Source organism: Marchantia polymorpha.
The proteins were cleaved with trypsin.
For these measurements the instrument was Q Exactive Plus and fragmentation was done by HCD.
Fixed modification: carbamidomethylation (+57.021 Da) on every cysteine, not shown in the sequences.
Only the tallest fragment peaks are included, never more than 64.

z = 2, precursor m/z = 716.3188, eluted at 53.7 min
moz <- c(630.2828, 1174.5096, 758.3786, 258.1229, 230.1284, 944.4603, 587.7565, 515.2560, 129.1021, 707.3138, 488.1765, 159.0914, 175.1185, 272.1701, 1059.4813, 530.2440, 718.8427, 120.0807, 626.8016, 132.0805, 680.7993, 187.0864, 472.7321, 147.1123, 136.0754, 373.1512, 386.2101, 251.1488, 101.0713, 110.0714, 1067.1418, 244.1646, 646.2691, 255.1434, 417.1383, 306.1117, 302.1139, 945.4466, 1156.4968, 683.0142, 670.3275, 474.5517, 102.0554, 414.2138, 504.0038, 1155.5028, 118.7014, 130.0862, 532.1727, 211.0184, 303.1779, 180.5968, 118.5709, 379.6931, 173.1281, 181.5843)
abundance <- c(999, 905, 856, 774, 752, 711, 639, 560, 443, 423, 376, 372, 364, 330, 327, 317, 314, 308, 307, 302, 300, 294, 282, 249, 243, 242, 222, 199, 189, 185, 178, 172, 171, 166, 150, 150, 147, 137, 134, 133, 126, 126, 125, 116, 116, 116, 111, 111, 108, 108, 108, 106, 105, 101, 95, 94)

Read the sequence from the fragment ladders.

The 2+ precursor at m/z 716.3188 corresponds to a neutral mass of 1430.623 Da.

From the C-terminus, the y series, with water plus one proton (19.018) as its origin:
y1 175.1185: +156.1007 = R
y2 272.1701: +97.0516 = P
y3 386.2101: +114.0400 = N
y4 515.2560: +129.0459 = E
y5 630.2828: +115.0268 = D
y6 758.3786: +128.0958 = K
y7 944.4603: +186.0817 = W
y8 1059.4813: +115.0210 = D
y9 1174.5096: +115.0283 = D
From the final y ion to the whole peptide (MH+): 257.12 = a gap (could be A + W, or E + K, or E + Q, in either order)

b ions, from the N-terminus, starting at a proton (1.007):
b2 258.1229: +257.1156 = a gap (could be A + W, or E + Q, in either order)
b3 373.1512: +115.0283 = D
b4 488.1765: +115.0253 = D

So far the sequence reads [257.1156 Da]DDWKDENPR, with masses in place of the unread parts.

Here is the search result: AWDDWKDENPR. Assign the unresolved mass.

257.1156 Da is AW, whose residues add up to 257.116.
Total: 1430.621 Da calculated, 1430.623 Da from the precursor.

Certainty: high, 99%
What each peak is: 175.12 is y1, 272.17 is y2, 386.21 is y3, 515.26 is y4, 630.28 is y5, 758.38 is y6, 379.69 is y6²⁺, 944.46 is y7, 472.73 is y7²⁺, 1059.48 is y8, 530.24 is y8²⁺, 1174.51 is y9, 587.76 is y9²⁺, 680.80 is y10²⁺, 258.12 is b2, 373.15 is b3, 488.18 is b4, 255.14 is y2-NH3, 1156.50 is y9-H2O, 230.13 is a2, 707.31 is precursor-H2O²⁺, 302.11 is internal WD, 417.14 is internal WDD, 102.06 is E immonium, 159.09 is W immonium